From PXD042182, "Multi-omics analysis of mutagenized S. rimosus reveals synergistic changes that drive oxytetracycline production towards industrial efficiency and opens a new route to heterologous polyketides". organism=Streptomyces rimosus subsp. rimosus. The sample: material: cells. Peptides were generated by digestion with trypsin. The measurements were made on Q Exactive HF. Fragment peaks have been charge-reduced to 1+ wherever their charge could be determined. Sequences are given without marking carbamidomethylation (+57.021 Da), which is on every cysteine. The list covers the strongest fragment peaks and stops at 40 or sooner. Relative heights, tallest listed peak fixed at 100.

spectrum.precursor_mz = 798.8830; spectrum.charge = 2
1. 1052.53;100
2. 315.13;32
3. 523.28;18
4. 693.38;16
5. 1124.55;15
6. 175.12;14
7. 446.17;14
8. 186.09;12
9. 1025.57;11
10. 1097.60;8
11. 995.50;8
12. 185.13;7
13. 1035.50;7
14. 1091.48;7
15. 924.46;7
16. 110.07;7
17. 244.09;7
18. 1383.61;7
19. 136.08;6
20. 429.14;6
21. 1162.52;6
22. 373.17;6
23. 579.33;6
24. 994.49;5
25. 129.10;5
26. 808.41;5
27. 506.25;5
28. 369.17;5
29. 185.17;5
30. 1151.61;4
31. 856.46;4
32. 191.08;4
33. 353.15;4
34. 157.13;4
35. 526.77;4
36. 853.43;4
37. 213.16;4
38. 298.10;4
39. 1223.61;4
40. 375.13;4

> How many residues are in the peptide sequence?
It has 14 residues.

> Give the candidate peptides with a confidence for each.
  ANEMVPFDAVPNHR (firm)

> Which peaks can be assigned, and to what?
110.07  imm. H
175.12  y1
186.09  b2
244.09  int NE
298.10  b3-NH3
315.13  b3
375.13  int NEM
429.14  b4-NH3
446.17  b4
506.25  y4-NH3
523.28  y4
526.77  y9^2
693.38  y6
808.41  y7
1035.50  y9-NH3
1052.53  y9
1151.61  y10

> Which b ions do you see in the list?
b2, b3 and b4.

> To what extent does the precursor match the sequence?
The calculated m/z equals 798.8830; accordingly, the error equals 0.0 ppm.

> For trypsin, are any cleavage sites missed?
Missed sites: 0.

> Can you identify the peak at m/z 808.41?
The ion y7 gives the peak at m/z 808.41; it corresponds to the last 7 residues (DAVPNHR), charge 1+.